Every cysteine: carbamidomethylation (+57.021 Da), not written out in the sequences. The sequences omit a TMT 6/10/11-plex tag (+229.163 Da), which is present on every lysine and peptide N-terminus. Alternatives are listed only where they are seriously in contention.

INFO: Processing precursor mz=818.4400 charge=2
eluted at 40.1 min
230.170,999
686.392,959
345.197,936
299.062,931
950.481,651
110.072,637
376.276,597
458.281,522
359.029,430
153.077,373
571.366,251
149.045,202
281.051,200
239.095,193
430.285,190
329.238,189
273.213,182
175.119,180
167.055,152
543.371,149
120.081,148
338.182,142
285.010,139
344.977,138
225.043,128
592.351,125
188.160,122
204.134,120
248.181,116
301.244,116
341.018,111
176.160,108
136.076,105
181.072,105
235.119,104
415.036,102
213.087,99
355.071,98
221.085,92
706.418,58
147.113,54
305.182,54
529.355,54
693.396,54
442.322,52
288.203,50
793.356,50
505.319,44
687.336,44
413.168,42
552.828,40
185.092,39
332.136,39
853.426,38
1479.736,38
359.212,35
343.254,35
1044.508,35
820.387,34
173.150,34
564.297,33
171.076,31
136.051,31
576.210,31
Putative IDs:
1. DLIDPCTSEK (0.99)
Calculated monoisotopic mass: 1634.8591 Da
Precursor error: +3.9 ppm
Share of listed intensity explained: 45%
Bond coverage: 9 of 9
Source protein: Dystonin (Dst, Q91ZU6)
Residues: 1706-1715
Species: Mus musculus
Measured neutral mass: 1634.865 Da
Stretches of unproven order: none
Fragment ions: y1 at 376.276, y2 at 505.319, y3 at 592.351, y4 at 693.396, y5 at 853.426, y6 at 950.481, b1 at 345.197, b2 at 458.281, b3 at 571.366, b4 at 686.392, a2 at 430.285, a3 at 543.371, intact tag at 230.170

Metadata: The sample analysed here came from Mus musculus. Conditions of this sample: strain: C57BL/6 background; material: tibialis anterior muscle; health: mixed: healthy and Duchenne muscular dystrophy models; time: 80 weeks of age; multiplexed genotypes: wild type, mdx, mdx52 (3 mice each); fraction: IEF fraction 15. For digestion, trypsin was used. Run on Q Exactive, fragmented with HCD.